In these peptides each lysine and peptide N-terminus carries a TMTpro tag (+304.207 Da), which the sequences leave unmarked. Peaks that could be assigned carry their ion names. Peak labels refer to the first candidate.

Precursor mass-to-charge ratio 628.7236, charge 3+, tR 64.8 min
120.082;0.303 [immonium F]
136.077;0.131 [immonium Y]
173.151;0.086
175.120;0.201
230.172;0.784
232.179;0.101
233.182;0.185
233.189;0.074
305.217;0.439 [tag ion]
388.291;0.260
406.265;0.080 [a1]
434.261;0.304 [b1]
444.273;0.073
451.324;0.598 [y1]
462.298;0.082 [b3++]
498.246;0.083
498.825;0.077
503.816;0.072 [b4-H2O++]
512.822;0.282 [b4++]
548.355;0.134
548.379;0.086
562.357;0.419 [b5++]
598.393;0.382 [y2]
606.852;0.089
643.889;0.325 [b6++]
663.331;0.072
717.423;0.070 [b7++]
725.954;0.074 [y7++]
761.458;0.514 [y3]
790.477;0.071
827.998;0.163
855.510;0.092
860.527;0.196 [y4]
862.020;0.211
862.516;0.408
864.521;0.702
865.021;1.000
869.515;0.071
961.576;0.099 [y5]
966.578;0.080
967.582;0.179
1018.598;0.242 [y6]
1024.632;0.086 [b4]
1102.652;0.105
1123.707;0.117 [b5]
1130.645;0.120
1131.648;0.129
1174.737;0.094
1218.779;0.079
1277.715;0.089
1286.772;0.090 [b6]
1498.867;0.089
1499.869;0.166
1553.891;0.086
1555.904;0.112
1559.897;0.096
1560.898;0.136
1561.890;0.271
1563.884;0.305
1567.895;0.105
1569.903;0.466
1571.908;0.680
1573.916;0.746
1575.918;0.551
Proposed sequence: EKGTVYFK - 99%
Elemental formula: C70[13C]21H145N13[15N]6O22; Mass error: +8.0 ppm; Backbone bonds with an ion: 7 of 7; Taxon: Mus musculus; Neutral mass: 1883.149 Da; Residues the ladder does not order: none

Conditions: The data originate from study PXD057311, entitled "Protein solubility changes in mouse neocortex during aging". The sample was taken from Mus musculus. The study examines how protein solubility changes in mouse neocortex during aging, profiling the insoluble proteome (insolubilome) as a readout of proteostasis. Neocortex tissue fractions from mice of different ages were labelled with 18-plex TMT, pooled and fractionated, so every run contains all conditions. Sample details: run type: fraction series; material: neocortex; fraction: basic pH fraction 20. For digestion, trypsin was used. MS2 spectra: HCD, acquired on Orbitrap Exploris 480.